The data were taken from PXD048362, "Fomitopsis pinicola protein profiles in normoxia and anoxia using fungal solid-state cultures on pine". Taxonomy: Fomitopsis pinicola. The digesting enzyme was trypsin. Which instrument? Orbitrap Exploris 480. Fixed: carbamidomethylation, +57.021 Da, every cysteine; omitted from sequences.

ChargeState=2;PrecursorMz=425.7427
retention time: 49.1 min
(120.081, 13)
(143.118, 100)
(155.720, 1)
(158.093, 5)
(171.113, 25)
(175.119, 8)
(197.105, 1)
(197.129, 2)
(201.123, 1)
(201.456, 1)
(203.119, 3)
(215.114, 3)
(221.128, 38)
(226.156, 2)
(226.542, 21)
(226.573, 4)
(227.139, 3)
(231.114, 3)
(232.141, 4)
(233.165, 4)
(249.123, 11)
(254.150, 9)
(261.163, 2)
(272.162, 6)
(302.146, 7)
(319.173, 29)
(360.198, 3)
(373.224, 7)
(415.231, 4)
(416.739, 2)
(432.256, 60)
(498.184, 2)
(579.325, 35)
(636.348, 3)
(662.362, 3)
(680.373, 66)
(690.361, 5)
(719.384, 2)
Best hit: GITFLSGR (very strong)
Molecular formula: C38H63N11O11; Precursor mass error: -0.0 ppm; Bond coverage: 6 of 7; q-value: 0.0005; Residues the ladder does not order: G1-I2
Fragment annotation: 175.119 -> y1 | 232.141 -> y2 | 319.173 -> y3 | 432.256 -> y4 | 579.325 -> y5 | 680.373 -> y6 | 171.113 -> b2 | 272.162 -> b3 | 158.093 -> y1-17 | 215.114 -> y2-17 | 302.146 -> y3-17 | 415.231 -> y4-17 | 662.362 -> y6-18 | 254.150 -> b3-18 | 143.118 -> a2 | 416.739 -> precursor-18^2 | 201.123 -> internal LS | 221.128 -> internal TF-28 | 231.114 -> internal TF-18 | 249.123 -> internal TF | 120.081 -> immonium F